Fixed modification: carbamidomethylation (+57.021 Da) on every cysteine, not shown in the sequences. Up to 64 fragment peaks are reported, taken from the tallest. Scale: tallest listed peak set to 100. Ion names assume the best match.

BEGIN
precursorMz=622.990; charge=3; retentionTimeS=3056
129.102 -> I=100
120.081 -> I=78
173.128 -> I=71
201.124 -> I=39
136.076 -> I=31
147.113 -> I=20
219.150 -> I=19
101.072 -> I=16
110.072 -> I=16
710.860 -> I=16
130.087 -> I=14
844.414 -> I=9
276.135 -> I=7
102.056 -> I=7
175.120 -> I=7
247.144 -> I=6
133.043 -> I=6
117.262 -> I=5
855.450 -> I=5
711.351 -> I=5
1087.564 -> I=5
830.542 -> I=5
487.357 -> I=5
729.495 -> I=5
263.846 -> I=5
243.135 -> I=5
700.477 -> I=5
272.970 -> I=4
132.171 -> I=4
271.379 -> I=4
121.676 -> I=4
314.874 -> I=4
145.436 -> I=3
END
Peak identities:
y1 +K	147.11
y4 +LKV	487.36
y6 +LE	729.50
y7 +T	830.54
y12++	710.86
b2 +TV	201.12
y1-H2O	129.10
y1-NH3	130.09
a2	173.13
int VF-CO	219.15
int LE	243.14
int VF	247.14
imm(E)	102.06
imm(F)	120.08
imm(C(cam))	133.04
Best match: TVFVCDEDATLELKVK
Conf.: strong
PTMs: only the fixed ones | Molecular formula: C82H135N19O28S | Calculated monoisotopic mass: 1865.9445 Da | Intensity explained: 74% | From protein: Glucosamine-6-phosphate deaminase 1 (GNPDA1, P46926) | Taxon: Homo sapiens | Measured neutral mass: 1865.948 Da | Residues whose order the peaks leave open: T1-V2, F3-V4, C5-A9, L11-E12, L13-V15

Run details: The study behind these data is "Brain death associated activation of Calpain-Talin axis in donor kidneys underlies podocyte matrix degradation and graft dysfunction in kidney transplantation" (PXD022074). The sample analysed here came from Homo sapiens. Conditions of this sample: run type: fraction series; material: kidney cortex biopsy, pooled; fraction: gel slice 17. Digestion enzyme: trypsin. Measurements were performed with Q Exactive HF as the instrument.